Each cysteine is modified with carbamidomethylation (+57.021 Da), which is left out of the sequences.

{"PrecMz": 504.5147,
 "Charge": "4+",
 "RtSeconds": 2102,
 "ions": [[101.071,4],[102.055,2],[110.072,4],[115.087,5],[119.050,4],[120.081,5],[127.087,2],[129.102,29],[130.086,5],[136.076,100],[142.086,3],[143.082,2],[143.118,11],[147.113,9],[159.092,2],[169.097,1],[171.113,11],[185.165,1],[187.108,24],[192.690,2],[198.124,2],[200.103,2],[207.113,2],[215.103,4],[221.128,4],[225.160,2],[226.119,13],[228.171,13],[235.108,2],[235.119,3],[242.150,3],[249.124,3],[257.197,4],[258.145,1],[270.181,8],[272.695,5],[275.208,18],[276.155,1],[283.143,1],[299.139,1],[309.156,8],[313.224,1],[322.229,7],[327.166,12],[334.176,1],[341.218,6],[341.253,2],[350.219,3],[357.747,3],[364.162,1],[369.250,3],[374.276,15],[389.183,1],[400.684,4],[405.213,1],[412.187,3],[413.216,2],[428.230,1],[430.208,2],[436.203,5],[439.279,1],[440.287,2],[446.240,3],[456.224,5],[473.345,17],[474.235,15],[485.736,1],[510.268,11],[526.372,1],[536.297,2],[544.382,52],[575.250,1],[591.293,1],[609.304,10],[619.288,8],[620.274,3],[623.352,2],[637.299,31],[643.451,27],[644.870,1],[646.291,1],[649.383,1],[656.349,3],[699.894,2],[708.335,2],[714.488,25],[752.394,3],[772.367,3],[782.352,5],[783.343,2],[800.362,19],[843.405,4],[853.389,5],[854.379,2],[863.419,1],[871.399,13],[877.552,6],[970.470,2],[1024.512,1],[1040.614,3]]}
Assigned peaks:
ion	m/z
y1 +K	147.11
y2 +K	275.21
y3 +V	374.28
y4 +V	473.35
y5 +A	544.38
y5++	272.70
y6 +V	643.45
y6++	322.23
y7 +A	714.49
y7++	357.75
y8 +Y	877.55
y8++	439.28
y9 +Y	1040.61
y11++ +TF	644.87
b2 +[+42.0106]-SK	258.15
y1-H2O	129.10
y1-NH3	130.09
y2-H2O	257.20
y12-H2O++	699.89
a1	102.06
internal AV-CO	143.12
internal AV	171.11
internal PQ-CO	198.12
internal YA-CO	207.11
internal TF-CO	221.13
internal PQ	226.12
internal VK	228.17
internal YA	235.11
internal AVA	242.15
internal TF	249.12
internal VAV	270.18
internal PQT-H2O	309.16
internal PQT	327.17
internal YAV	334.18
internal AVAV	341.22
internal VAVV	369.25
internal YAVA	405.21
internal TFY	412.19
internal PQTF	474.24
internal TFYY	575.25
internal PQTFY	637.30
internal PQTFYY	800.36
immonium Q	101.07
immonium F	120.08
immonium Y	136.08
Potential peptides:
1. [+42.0106]-SKEDPQTFYYAVAVVKK (fairly high)
Elemental formula: C94H143N21O28 | Calculated monoisotopic mass: 2014.0411 Da | Mass error: -5.7 ppm | Explained intensity: 74%

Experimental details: Organism: Homo sapiens. The sample: material: blood plasma; clinical group: obesity; extract: undepleted plasma digest. MS/MS fragmentation: HCD.